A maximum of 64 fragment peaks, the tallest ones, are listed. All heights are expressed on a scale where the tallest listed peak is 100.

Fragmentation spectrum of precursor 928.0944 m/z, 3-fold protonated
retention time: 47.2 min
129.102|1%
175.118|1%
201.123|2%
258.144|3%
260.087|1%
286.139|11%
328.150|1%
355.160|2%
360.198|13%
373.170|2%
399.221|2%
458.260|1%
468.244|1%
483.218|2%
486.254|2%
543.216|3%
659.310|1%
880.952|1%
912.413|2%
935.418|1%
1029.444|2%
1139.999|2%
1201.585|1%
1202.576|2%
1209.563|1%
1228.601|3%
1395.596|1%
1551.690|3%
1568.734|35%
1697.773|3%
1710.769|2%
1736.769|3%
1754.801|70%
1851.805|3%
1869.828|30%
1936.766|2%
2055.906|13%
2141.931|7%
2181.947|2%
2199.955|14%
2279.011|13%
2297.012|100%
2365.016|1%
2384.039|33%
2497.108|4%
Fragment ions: 175.118 is y1; 201.123 is int LS; 258.144 is a3; 260.087 is int SDG; 286.139 is b3; 360.198 is y4; 399.221 is b4; 458.260 is a5; 468.244 is b5-H2O; 486.254 is b5; 543.216 is int PGSWN[Deamidated]; 659.310 is y7; 935.418 is y20 2+; 1139.999 is y24-H2O 2+; 1228.601 is y13; 1568.734 is y17; 1697.773 is y18; 1754.801 is y19; 1851.805 is y20-H2O; 1869.828 is y20; 2055.906 is y21; 2181.947 is y23-H2O; 2199.955 is y23; 2279.011 is y24-H2O; 2297.012 is y24; 2384.039 is y25; 2497.108 is y26
Candidates:
1) DGLLSPGSWN[Deamidated]GEPGGEGSRPATPSDGAGR [highly likely]
Modifications: deamidation on N10; Precursor mass error: +0.8 ppm; Intensity explained: 91%; Cleavages seen: 13 of 28; From protein: Junctophilin-2 (Jph2, Q9ET78)

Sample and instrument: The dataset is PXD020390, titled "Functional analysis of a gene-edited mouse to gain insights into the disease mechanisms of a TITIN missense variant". Taxonomy: Mus musculus. Conditions of this sample: material: heart. Peptides were generated by digestion with trypsin. The instrument was Q Exactive.